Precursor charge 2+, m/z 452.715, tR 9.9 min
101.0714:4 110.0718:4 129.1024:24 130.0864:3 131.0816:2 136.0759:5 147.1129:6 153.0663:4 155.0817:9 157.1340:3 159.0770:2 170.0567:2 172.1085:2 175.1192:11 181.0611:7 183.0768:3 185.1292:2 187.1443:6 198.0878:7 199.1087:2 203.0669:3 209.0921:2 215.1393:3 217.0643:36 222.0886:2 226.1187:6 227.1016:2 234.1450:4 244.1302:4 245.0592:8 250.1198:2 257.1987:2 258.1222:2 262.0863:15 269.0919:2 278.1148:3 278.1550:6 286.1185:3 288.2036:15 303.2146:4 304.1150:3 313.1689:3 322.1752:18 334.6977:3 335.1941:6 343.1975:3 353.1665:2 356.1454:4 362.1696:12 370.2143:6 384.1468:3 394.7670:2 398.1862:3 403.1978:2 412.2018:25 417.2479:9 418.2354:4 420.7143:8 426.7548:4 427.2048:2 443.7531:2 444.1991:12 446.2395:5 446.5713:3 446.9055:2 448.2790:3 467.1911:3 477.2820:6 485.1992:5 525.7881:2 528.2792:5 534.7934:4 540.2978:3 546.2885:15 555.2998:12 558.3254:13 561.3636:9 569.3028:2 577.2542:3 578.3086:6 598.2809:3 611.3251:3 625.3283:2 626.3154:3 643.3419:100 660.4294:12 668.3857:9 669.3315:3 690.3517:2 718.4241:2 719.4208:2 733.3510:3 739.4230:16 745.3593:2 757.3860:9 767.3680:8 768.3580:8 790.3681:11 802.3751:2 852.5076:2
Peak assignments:
175.1192: y(1) +R
288.2036: y(2) +I
417.2479: y(3) +E
546.2885: y(4) +E
643.3419: y(5) +P
322.1752: y(5)^2
757.3860: y(6) +N
262.0863: b(2) +M[Oxidation]N
528.2792: y(4)-H2O
625.3283: y(5)-H2O
626.3154: y(5)-NH3
313.1689: y(5)-H2O^2
198.0878: b(2)-CH4SO
245.0592: b(2)-NH3
420.7143: prec-CH4SO^2
444.1991: prec-NH3^2
356.1454: int. PEE
Proposed peptide: M[Oxidation]NPEEIR (0.99)
Modified residues: oxidation on M1 | Formula: C36H61N11O14S | Matched intensity: 36% | Organism: Methanococcus maripaludis | Measured neutral mass: 903.415 Da | Order not fixed by the main ion series: none

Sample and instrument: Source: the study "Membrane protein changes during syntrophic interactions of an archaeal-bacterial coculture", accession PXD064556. The study's record names Nitratidesulfovibrio vulgaris str. Hildenborough and Methanococcus maripaludis S2. Sample details: treatment: monoculture; material: whole cells; medium: CCMA medium, anaerobic, 37 °C; time: stationary phase. Digestion: trypsin. The measurements used Orbitrap Exploris 480 as the mass spectrometer and HCD for fragmentation.